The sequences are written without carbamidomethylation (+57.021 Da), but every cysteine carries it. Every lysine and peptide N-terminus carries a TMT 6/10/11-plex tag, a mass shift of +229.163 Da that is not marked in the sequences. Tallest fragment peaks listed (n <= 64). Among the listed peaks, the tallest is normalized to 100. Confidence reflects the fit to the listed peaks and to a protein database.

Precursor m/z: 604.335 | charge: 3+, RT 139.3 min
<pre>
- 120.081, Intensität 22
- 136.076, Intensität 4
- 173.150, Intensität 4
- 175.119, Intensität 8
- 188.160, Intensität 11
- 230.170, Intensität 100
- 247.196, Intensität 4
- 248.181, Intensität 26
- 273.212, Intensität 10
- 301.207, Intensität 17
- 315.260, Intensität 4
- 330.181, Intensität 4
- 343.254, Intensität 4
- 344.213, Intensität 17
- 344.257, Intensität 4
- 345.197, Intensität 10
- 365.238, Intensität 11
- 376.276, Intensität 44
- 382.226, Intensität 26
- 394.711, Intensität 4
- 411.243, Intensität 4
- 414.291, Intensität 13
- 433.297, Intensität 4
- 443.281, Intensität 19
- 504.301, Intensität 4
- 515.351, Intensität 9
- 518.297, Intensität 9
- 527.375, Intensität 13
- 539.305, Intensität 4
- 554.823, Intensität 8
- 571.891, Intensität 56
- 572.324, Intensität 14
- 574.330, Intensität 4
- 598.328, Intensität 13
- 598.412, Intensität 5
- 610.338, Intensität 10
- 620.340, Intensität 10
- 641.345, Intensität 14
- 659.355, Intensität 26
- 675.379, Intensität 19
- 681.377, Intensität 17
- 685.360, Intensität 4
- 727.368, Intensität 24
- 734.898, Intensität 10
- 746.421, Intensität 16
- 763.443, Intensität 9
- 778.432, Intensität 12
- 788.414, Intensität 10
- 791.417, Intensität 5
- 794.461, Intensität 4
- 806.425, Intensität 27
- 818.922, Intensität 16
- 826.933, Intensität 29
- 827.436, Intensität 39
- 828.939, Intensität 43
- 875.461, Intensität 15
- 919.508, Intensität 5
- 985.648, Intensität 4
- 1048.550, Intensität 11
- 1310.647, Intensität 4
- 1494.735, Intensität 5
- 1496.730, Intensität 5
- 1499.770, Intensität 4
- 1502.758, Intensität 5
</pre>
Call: NVESFLEACRK
Confidence: 99%
Theoretical neutral mass: 1809.9813 Da; Bond coverage: 8 of 10; Protein match: Leucine-rich repeat and calponin homology domain-containing protein 4 (LRCH4, O75427); Location: 603-613; Residues the ladder does not order: A8-R10
Annotation:
120.081 imm(F)
230.170 cleaved tag
344.213 b1
376.276 y1
382.226 y4^2
443.281 b2
515.351 y2-NH3
572.324 b3
598.328 parent-H2O^3
620.340 y8^2
641.345 b4-H2O
659.355 b4
675.379 y3-NH3
746.421 y4-NH3
763.443 y4
778.432 a5
788.414 b5-H2O
806.425 b5
875.461 y5-NH3
919.508 b6
1048.550 b7

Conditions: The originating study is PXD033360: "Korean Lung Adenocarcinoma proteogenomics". The sample was sourced from Homo sapiens. Sample conditions: material: lung tissue; clinical group: never-smoker lung adenocarcinoma without EGFR or ALK alteration; extract: tryptic peptides, high-pH reversed-phase fraction, global proteome; fraction: 7. Protein digestion was performed with trypsin. MS instrument: Q Exactive | fragmentation: HCD.